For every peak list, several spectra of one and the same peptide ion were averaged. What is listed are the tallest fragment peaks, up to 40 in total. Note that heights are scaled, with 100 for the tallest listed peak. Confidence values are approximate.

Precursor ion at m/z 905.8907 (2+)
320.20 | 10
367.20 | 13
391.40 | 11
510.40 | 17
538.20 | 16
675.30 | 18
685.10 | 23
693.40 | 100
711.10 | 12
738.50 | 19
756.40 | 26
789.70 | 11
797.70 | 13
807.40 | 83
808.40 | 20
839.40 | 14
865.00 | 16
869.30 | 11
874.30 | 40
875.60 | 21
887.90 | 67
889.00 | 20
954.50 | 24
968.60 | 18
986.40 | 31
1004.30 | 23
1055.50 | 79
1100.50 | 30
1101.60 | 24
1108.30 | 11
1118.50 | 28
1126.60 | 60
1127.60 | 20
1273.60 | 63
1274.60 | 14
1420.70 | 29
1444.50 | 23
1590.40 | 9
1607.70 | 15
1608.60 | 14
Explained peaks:
367.20 → y3
693.40 → y7
807.40 → y8
954.50 → y9
1055.50 → y10
1126.60 → y11
1273.60 → y12
1420.70 → y13
711.10 → y13^2
320.20 → b3
391.40 → b4
538.20 → b5
756.40 → b7
1118.50 → b10
1444.50 → b14
1607.70 → b15
675.30 → y7-H2O
738.50 → b7-H2O
839.40 → b8-H2O
986.40 → b9-H2O
1100.50 → b10-H2O
808.40 → y8 iso1
1101.60 → b10-H2O iso1
1127.60 → y11 iso1
1274.60 → y12 iso1
1608.60 → b15 iso1
Peptide candidates:
1. DGFAFFATM[+15.9949]NPGGDYGK, 99%
Modifications: oxidation on M9 | Molecular formula: C82H111N19O26S | Theoretical neutral mass: 1809.7668 Da | Explained intensity: 73% | Cleavages seen: 10 of 16 | Protein match: Midasin (mdn1, O94248) | Position in protein: 1355-1371 | Species: Schizosaccharomyces pombe | Residues whose order the peaks leave open: D1-F3, P11-D14, G16-K17

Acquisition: The sample under study is from Schizosaccharomyces pombe. Spectra were acquired by CID fragmentation. MS2 resolution: low (0.5 m/z tolerance).